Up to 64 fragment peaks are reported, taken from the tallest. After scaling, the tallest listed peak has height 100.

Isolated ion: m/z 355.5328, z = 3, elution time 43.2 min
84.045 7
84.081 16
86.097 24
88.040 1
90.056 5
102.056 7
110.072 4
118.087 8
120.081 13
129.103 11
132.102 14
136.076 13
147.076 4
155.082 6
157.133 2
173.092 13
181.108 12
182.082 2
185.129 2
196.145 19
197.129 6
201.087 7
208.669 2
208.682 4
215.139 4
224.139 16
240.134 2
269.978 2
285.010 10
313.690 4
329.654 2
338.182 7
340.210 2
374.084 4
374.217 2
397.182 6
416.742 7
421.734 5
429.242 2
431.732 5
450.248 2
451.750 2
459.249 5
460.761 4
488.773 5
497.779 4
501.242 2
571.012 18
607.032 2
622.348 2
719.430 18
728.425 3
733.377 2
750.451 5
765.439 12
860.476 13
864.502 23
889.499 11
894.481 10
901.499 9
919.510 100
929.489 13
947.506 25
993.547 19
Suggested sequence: AEIRRFSSV
How sure: 0.95
Molecular formula: C46H77N15O14 | Calculated monoisotopic mass: 1063.5774 Da | Explained intensity: 48% | Cleavages seen: 5 of 8 | Protein's organism: Homo sapiens | Residues whose order the peaks leave open: I3-R5, F6-S7
Marked peaks: {"imm E-H2O": 84.045, "imm L/I": 86.097, "imm E": 102.056, "y1": 118.087, "imm F": 120.081, "a2": 173.092, "b2": 201.087, "b5++": 313.690, "b7-H2O++": 421.734, "b7": 860.476, "y7": 864.502, "a8": 919.510, "b8-H2O": 929.489, "b8": 947.506, "y8": 993.547}

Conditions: Organism: Homo sapiens. Recorded for this sample: material: ovarian tumor tissue; clinical group: high-grade serous ovarian carcinoma; extract: MHC class I immunoprecipitated peptides (W6/32). Was there a digestion step? No, the peptides were measured without protease treatment. Source instrument: Q Exactive HF.